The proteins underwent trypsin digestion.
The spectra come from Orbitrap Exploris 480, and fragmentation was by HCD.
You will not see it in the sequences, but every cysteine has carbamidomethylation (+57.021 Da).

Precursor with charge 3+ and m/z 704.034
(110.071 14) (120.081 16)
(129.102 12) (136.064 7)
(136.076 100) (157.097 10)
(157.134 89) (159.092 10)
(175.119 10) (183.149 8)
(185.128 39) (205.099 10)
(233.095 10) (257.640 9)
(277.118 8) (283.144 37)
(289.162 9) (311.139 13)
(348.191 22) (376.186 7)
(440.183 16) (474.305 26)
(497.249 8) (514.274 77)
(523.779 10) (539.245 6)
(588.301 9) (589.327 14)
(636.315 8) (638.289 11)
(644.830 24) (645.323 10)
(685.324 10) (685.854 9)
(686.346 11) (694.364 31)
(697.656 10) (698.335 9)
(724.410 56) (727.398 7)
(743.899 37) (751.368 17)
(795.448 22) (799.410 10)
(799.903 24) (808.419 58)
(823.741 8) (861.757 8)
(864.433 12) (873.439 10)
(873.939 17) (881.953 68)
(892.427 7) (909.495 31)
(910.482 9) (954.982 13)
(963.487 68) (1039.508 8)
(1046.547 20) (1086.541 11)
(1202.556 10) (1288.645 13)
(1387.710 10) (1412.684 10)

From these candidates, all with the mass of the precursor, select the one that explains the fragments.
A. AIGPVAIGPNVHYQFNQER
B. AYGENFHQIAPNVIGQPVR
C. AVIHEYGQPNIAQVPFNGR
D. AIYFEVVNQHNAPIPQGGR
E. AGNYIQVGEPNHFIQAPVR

D.

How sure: 0.99
Peak labels: 110.07 is immonium H | 120.08 is immonium F | 136.08 is immonium Y | 157.13 is a2 | 175.12 is y1 | 185.13 is b2 | 257.64 is y5++ | 277.12 is int. FE | 283.14 is int. YF-CO | 289.16 is y3 | 311.14 is int. YF | 348.19 is b3 | 376.19 is int. FEV | 440.18 is int. YFE | 497.25 is y5-NH3 | 514.27 is y5 | 523.78 is y10++ | 588.30 is y16+++ | 636.32 is y12-NH3++ | 644.83 is y12++ | 685.32 is b12-NH3++ | 685.85 is y13-NH3++ | 694.36 is y13++ | 724.41 is y7 | 743.90 is y14++ | 795.45 is y8 | 799.41 is y15-H2O++ | 799.90 is y15-NH3++ | 808.42 is y15++ | 873.44 is y16-NH3++ | 873.94 is y16-NH3++ 13C | 881.95 is y16++ | 909.50 is y9 | 963.49 is y17++ | 1046.55 is y10 | 1288.65 is y12 | 1387.71 is y13